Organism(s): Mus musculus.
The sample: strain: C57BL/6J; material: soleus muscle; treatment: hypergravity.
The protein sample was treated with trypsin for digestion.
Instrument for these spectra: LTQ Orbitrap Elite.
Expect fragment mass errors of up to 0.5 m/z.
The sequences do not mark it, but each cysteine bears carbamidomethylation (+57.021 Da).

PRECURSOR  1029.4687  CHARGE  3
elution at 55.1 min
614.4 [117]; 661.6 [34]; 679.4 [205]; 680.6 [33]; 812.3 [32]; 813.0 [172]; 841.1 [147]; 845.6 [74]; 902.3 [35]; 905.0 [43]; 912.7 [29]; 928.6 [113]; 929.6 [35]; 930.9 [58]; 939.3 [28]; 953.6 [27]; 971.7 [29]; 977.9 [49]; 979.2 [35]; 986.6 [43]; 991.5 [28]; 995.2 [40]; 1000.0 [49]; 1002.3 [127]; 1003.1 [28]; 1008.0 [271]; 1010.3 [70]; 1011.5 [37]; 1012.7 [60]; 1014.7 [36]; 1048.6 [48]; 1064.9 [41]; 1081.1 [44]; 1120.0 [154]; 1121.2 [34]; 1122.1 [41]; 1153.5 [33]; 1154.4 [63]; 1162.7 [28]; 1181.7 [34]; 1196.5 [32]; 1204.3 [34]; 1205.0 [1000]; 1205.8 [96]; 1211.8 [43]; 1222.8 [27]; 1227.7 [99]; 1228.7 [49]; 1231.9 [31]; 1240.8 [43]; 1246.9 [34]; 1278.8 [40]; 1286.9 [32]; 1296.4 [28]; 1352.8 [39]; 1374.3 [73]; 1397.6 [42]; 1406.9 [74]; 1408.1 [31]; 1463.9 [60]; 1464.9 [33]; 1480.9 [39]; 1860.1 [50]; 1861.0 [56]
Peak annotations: 614.4 y13^2+ | 679.4 b8 | 680.6 b8 iso1 | 841.1 y18^2+ | 905.0 y19^2+ | 928.6 y10 | 929.6 y10 iso1 | 1205.0 y25^2+ | 1227.7 y13 | 1228.7 y13 iso1 | 1278.8 b14 | 1406.9 b15 | 1463.9 b16 | 1464.9 b16 iso1 | 1860.1 b20 | 1861.0 b20 iso1
Peptide matches:
1. GLP(+15.99)GPP(+15.99)GAP(+15.99)GPQGFQGPP(+15.99)GEP(+15.99)GEPGGSGP(+15.99)MGPR	20%
2. GLP(+15.99)GP(+15.99)PGAP(+15.99)GPQGFQGPP(+15.99)GEP(+15.99)GEP(+15.99)GGSGPMGPR	10%
The doubt is over which residue is modified.